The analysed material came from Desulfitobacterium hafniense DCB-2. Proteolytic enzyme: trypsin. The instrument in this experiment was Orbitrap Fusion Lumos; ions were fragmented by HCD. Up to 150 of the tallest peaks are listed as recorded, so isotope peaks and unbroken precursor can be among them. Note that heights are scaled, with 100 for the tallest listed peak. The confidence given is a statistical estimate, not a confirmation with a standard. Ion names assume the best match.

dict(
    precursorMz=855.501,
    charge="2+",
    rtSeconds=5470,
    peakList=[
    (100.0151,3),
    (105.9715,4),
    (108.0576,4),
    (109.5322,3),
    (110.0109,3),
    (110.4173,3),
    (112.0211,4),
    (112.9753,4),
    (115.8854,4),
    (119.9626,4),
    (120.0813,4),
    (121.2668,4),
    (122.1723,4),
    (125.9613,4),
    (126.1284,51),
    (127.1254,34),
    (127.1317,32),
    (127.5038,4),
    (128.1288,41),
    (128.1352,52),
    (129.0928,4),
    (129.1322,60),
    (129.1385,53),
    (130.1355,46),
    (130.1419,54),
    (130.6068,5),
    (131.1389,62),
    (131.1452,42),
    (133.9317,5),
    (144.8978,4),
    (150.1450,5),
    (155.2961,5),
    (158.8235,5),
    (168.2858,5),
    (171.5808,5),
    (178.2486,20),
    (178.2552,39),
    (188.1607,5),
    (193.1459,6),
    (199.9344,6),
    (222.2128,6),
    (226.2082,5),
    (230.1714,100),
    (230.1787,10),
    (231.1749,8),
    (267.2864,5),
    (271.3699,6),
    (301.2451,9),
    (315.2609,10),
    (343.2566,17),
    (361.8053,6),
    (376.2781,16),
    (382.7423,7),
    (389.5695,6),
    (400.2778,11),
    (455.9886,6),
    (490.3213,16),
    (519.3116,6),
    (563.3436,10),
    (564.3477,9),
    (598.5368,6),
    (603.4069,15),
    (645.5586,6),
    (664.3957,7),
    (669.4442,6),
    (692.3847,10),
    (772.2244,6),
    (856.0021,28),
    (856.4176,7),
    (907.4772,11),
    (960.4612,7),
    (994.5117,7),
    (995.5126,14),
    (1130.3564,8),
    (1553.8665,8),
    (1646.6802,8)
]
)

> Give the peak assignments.
y1 (376.2781) | y2 (490.3213) | y3 (603.4069) | b1 (343.2566) | b2 (400.2778) | b3 (563.3436) | b4 (692.3847) | b7 (907.4772) | b8 (994.5117) | a1 (315.2609) | a4 (664.3957) | intact tag (230.1714) | reporter (126.1284) | reporter (127.1254) | reporter (127.1317) | reporter (128.1288) | reporter (128.1352) | reporter (129.1322) | reporter (129.1385) | reporter (130.1355) | reporter (130.1419) | reporter (131.1389) | reporter (131.1452) | intact tag 13C (231.1749)

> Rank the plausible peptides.
[TMT6plex]-IGYESGASLLNK[TMT6plex]
Assignment confidence: 99%
Lower-ranked matches: nothing close

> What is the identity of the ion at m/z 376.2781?
m/z 376.2781: y1, the last residue (K), charge 1+.